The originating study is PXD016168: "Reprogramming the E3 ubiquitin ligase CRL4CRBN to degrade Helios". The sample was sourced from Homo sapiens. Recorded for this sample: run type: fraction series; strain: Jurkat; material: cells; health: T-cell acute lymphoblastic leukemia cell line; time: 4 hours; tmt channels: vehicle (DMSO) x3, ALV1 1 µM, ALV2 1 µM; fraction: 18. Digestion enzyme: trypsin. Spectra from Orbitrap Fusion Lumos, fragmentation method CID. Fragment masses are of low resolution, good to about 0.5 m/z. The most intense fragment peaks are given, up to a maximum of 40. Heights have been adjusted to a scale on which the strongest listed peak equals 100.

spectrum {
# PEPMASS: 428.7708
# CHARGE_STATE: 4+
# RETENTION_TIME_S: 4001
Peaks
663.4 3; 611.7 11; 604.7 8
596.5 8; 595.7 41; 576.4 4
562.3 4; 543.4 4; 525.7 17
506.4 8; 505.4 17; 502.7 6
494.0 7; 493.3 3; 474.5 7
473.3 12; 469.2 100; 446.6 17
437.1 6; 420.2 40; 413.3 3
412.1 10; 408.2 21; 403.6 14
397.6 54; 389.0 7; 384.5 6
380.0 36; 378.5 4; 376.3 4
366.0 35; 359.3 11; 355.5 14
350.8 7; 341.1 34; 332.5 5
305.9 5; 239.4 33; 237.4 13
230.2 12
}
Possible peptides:
1. K(tmt)FGTINIVHPK(tmt): 95%
Formula: C75[13C]8H136N18[15N]2O18
Calculated monoisotopic mass: 1711.0551 Da
Error: -0.6 ppm
Cleavages seen: 8 of 10
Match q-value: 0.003
Protein: Phosphoserine aminotransferase (PSAT1, Q9Y617)
Location: 117-127
Organism: Homo sapiens
Order not fixed by the main ion series: K1-F2, V8-H9
Ion assignments:
m/z 376.3: y1
m/z 473.3: y2
m/z 237.4: y2^2
m/z 355.5: y4^2
m/z 412.1: y5^2
m/z 469.2: y6^2
m/z 525.7: y7^2
m/z 604.7: y9^2
m/z 505.4: b2
m/z 562.3: b3
m/z 663.4: b4
m/z 389.0: b5^2
m/z 359.3: y1-NH3
m/z 380.0: b5-H2O^2
m/z 403.6: y9^3 or y5-NH3^2